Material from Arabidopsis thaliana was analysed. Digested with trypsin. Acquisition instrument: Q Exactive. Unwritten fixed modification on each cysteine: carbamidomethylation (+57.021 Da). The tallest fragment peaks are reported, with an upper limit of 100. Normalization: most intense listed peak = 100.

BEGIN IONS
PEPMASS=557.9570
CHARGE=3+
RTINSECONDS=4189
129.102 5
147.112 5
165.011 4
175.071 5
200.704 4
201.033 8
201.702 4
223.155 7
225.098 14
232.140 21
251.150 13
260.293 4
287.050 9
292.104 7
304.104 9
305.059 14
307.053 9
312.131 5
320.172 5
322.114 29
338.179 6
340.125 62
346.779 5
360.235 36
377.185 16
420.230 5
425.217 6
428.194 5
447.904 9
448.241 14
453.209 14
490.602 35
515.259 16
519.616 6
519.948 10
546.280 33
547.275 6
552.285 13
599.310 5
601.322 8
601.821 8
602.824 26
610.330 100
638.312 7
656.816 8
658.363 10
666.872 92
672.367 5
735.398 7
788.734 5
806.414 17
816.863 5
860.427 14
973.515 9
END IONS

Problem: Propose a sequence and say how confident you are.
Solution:
- DSHLGSRLPAYDGRK (prob. 99%)

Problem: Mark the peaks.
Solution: 129.102 [y1-H2O+], 147.112 [y1+], 175.071 [a2+], 223.155 [int(HL-CO)], 225.098 [int(SH)], 251.150 [int(HL)], 312.131 [a3+], 320.172 [int(SHL-H2O)], 322.114 [b3-H2O+], 338.179 [int(SHL)], 340.125 [b3+], 360.235 [y3+], 377.185 [b7++], 425.217 [b8-NH3++], 453.209 [b4+], 490.602 [y13+++], 519.616 [y14+++], 519.948 [y14+++ M+1], 552.285 [precursor-NH3+++], 599.310 [b11++], 601.322 [y11-H2O++], 601.821 [y11-NH3++], 610.330 [y11++], 656.816 [b12++], 658.363 [y12-NH3++], 666.872 [y12++], 735.398 [y13++], 806.414 [y7+]